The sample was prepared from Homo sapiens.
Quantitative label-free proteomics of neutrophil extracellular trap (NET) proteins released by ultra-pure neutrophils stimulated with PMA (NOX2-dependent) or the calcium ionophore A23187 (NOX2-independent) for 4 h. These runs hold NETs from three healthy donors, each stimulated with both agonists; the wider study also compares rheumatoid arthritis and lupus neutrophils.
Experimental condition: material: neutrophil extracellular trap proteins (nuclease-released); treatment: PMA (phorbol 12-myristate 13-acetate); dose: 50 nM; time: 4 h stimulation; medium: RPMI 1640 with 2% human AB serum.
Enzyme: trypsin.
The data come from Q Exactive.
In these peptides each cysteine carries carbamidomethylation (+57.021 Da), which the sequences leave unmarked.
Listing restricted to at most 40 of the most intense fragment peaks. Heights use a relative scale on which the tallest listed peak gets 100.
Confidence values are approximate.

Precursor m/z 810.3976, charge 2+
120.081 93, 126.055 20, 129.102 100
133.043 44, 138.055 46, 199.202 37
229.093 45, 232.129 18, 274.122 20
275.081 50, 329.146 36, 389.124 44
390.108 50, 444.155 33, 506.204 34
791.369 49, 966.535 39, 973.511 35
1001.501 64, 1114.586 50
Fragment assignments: 232.129 -> y2 +NV | 506.204 -> y4 +CN | 791.369 -> b9 | 1001.501 -> b11 +PL | 1114.586 -> b12 +L | 329.146 -> y3-NH3 | 973.511 -> a11 | 389.124 -> internal CNN | 120.081 -> imm F | 133.043 -> imm C(cam)
Interpretation: AAFKGDSGGPLLCNNV (90%)
Mods: only the fixed ones
Formula: C69H110N20O23S
Theoretical neutral mass: 1618.7773 Da
Error: +2.0 ppm
Share of listed intensity explained: 51%
Source protein: Cathepsin G (CTSG, P08311)
Protein's organism: Homo sapiens
Measured neutral mass: 1618.781 Da
Order taken from the database: A1-G9, P10-L11, C13-N14, N15-V16